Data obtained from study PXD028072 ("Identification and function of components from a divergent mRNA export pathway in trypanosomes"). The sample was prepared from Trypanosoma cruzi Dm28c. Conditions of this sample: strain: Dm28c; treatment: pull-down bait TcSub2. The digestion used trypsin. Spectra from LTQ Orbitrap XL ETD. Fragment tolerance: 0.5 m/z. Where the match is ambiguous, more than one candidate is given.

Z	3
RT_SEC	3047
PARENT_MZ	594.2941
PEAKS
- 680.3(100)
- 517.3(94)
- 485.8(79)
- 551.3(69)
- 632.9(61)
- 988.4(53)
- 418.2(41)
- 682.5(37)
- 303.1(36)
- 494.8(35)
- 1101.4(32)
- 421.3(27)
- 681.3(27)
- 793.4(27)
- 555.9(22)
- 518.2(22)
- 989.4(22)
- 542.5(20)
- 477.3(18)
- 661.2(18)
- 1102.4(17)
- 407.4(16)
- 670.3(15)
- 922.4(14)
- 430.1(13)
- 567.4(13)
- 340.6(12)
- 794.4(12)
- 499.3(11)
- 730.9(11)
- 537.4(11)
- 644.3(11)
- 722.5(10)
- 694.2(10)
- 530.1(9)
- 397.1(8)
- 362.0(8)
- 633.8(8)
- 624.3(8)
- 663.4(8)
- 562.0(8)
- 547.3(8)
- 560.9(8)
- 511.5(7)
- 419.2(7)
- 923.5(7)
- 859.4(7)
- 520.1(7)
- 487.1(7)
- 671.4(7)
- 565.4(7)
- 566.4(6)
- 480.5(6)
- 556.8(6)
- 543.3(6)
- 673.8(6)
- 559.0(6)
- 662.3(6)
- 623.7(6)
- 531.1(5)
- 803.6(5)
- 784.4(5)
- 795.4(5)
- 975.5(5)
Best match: [Delta:H(2)C(2)]-KFMNNPTEIYVDQR
Probability: 60%
Alternatives: anything else - 40%
Peaks accounted for: 680.3 y5, 517.3 y4, 485.8 b8-H2O^2, 551.3 b9^2, 632.9 b10^2, 988.4 b8, 418.2 y3, 682.5 b11^2, 303.1 y2, 494.8 b8^2, 1101.4 b9, 421.3 b7-H2O^2, 681.3 y5+i, 793.4 y6, 518.2 y4+i, 989.4 b8+i, 661.2 b5, 1102.4 b9+i, 922.4 y7, 430.1 b7^2, 794.4 y6+i, 499.3 y4-H2O, 730.9 b12-H2O^2, 644.3 b5-NH3, 530.1 b4-NH3, 397.1 y6^2, 547.3 b4, 560.9 y9^2, 419.2 y3+i, 923.5 y7+i, 859.4 b7, 623.7 b10-H2O^2